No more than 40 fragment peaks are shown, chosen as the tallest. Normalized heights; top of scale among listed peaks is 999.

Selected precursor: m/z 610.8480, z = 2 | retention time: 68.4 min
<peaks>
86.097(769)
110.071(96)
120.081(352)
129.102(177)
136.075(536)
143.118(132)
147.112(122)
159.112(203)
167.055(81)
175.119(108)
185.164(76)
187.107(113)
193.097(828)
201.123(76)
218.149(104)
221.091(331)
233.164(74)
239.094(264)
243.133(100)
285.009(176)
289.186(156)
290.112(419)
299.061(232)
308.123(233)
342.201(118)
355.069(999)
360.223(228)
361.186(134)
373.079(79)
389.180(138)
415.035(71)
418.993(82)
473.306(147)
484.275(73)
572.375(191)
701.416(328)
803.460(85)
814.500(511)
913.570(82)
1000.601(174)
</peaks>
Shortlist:
1) GYSVLEVIAAAK (prob. 0.99)
Modifications: none | Molecular formula: C56H93N13O17 | Mass error: +0.2 ppm | Explained intensity: 66% | Cleavages seen: 10 of 11 | Order not shown by the fragments: G1-Y2
Peaks accounted for: 193.097 = a2, 86.097 = imm L/I, 136.075 = imm Y, 814.500 = y8, 290.112 = b3-H2O, 221.091 = b2, 701.416 = y7, 308.123 = b3, 360.223 = y4, 159.112 = internal SV-CO, 572.375 = y6, 129.102 = y1-H2O, 1000.601 = y10, 289.186 = y3, 473.306 = y5, 389.180 = b4-H2O, 147.112 = y1, 342.201 = internal VLE, 187.107 = internal SV, 218.149 = y2, 243.133 = internal LE, 913.570 = y9, 201.123 = y2-NH3

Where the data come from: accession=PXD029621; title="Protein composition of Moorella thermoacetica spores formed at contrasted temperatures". organism=Moorella thermoacetica ATCC 39073. The study asks how sporulation temperature affects the structure and protein composition of Moorella thermoacetica spores. Spores were produced at the optimal (55 °C) or low-limit (45 °C) temperature, and total spore protein extracts were compared by label-free shotgun proteomics on three biological replicates per temperature. Spores lysed by bead beating, proteins given a short SDS-PAGE migration and in-gel trypsin digestion; nanoLC C18 75-min gradient on a Q Exactive Plus, data-dependent HCD, label-free spectral counting. The sample: strain: ATCC 39073; material: spores; treatment: sporulation at 55 °C; medium: meat liver agar; extract: total spore protein extract. The protease here was trypsin. Instrument: Exactive Plus; fragmentation: HCD.